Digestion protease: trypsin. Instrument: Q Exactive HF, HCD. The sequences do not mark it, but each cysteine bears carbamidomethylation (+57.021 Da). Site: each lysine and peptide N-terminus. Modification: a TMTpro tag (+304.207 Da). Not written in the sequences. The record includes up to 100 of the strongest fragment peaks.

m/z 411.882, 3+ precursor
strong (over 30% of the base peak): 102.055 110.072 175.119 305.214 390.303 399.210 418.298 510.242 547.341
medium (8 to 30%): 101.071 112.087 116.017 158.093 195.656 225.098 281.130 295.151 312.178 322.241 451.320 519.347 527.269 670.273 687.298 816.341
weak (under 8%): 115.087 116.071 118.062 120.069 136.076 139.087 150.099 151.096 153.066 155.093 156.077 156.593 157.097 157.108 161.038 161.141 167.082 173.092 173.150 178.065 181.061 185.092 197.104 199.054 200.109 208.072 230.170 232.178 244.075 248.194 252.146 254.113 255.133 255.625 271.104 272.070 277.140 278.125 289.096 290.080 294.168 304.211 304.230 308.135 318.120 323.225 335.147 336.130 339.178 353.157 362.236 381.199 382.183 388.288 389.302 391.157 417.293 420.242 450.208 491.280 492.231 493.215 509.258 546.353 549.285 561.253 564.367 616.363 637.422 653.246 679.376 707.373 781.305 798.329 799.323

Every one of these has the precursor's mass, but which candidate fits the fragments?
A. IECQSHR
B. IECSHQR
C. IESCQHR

It is A, IECQSHR.

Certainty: 99%
Identified fragments: 101.071 = imm. Q | 102.055 = imm. E | 110.072 = imm. H | 112.087 = imm. R-NH3 | 156.593 = y(2)++ | 157.108 = y(1)-H2O | 158.093 = y(1)-NH3 | 175.119 = y(1) | 197.104 = internal-SH-CO | 200.109 = y(3)++ | 225.098 = internal-SH | 255.133 = y(4)-H2O++ | 255.625 = y(4)-NH3++ | 272.070 = internal-EC-H2O | 289.096 = internal-CQ | 290.080 = internal-EC | 294.168 = y(2)-H2O | 295.151 = y(2)-NH3 | 305.214 = tag ion | 312.178 = y(2) | 335.147 = y(5)-H2O++ | 353.157 = internal-QSH | 381.199 = y(3)-H2O | 382.183 = y(3)-NH3 | 390.303 = a(1) | 399.210 = y(3) | 418.298 = b(1) | 509.258 = y(4)-H2O | 510.242 = y(4)-NH3 | 519.347 = a(2) | 527.269 = y(4) | 547.341 = b(2) | 670.273 = y(5)-NH3 | 679.376 = a(3) | 687.298 = y(5) | 707.373 = b(3) | 798.329 = y(6)-H2O | 799.323 = y(6)-NH3 | 816.341 = y(6)